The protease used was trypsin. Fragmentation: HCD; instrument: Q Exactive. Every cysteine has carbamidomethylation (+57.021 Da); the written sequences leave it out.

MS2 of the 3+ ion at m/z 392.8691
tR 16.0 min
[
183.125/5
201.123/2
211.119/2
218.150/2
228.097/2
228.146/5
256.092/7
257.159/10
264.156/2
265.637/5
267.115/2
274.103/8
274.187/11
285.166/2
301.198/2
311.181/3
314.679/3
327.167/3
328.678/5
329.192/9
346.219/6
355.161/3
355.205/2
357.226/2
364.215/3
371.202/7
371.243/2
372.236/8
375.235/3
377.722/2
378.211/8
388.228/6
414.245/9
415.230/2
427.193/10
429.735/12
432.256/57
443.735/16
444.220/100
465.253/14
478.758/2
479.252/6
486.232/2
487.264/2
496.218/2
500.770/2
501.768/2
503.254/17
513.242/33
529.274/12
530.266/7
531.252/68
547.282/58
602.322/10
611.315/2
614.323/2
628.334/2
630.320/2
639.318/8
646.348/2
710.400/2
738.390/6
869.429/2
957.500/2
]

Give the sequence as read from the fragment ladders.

The precursor ion (m/z 392.8691, charge 3+) has a neutral mass of 1175.585 Da.

We read the y series from the C-terminus, starting from water plus a proton (19.018):
y2 274.187: +255.169 = tentatively R + V, order unknown
y3 375.235: +101.048 = T
y4 432.256: +57.021 = G
y5 547.282: +115.026 = D
y6 646.348: +99.066 = V
From the final y ion to the whole peptide (MH+): 530.24 = an unassigned stretch

In the b series, reading runs from the N-terminus and begins at a proton (1.007):
b2 228.146: +227.139 = tentatively A + R, or L/I + N, or Q + V, order unknown
b3 329.192: +101.046 = T
b4 444.220: +115.028 = D
b5 531.252: +87.032 = S
b6 630.320: +99.068 = V

So far the sequence reads [227.139]TDSVDGT[255.169], with masses in place of the unread parts.

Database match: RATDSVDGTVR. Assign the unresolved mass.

Gap 227.139 -> RA (227.138)
Gap 255.169 -> VR (255.170)
Calculated mass 1175.589 Da; observed 1175.585 Da.

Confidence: 0.99
Annotated peaks: 201.123 (int. TV), 211.119 (b2-NH3), 228.146 (b2), 256.092 (int. DGT-H2O), 257.159 (y2-NH3), 274.103 (int. DGT), 274.187 (y2), 301.198 (a3), 311.181 (b3-H2O), 329.192 (b3), 357.226 (y3-H2O), 375.235 (y3), 414.245 (y4-H2O), 415.230 (y4-NH3), 427.193 (b4-NH3), 432.256 (y4), 444.220 (b4), 503.254 (a5), 513.242 (b5-H2O), 529.274 (y5-H2O), 531.252 (b5), 547.282 (y5), 602.322 (a6), 630.320 (b6), 646.348 (y6)